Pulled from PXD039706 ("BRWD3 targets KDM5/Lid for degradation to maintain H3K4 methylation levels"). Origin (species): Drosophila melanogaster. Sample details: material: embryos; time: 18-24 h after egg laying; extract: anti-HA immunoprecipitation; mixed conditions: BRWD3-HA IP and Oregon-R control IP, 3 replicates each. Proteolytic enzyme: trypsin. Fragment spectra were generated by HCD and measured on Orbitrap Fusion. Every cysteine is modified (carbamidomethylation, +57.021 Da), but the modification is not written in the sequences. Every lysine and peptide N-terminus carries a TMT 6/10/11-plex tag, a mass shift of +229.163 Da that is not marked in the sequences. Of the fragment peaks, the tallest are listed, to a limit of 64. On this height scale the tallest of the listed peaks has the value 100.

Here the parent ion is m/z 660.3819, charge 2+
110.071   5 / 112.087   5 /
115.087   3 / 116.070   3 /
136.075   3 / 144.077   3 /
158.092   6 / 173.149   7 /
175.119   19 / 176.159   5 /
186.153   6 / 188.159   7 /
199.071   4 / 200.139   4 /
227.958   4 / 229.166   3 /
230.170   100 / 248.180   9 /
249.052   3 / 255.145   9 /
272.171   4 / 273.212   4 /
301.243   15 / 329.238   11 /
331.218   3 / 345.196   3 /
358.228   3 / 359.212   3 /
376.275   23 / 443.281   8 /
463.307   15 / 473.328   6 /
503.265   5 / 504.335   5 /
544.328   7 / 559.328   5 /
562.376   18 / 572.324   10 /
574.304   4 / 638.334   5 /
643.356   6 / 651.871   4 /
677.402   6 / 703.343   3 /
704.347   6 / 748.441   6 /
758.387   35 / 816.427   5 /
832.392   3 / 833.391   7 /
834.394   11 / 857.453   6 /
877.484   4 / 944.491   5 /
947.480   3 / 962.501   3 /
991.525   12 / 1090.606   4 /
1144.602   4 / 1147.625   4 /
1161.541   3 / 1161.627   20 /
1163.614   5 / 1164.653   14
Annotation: y(1) +K = 376.275, y(2) +S = 463.307, y(3) +V = 562.376, y(4) +D = 677.402, y(5) +A = 748.441, y(6) +E = 877.484, y(7) +N = 991.525, b(1) +V = 329.238, b(2) +N = 443.281, b(3) +E = 572.324, b(4) +A = 643.356, b(5) +D = 758.387, b(6) +V = 857.453, b(7) +S = 944.491, a(1) = 301.243, a(3) = 544.328, p-NH3 2+ = 651.871, whole tag = 230.170
Possible peptides:
1. VNEADVSK (prob. 99%)
Modifications: only the fixed ones
Molecular formula: C51[13C]8H100N12[15N]2O19
Error: -0.4 ppm
Share of listed intensity explained: 53%
Order not fixed by the main ion series: none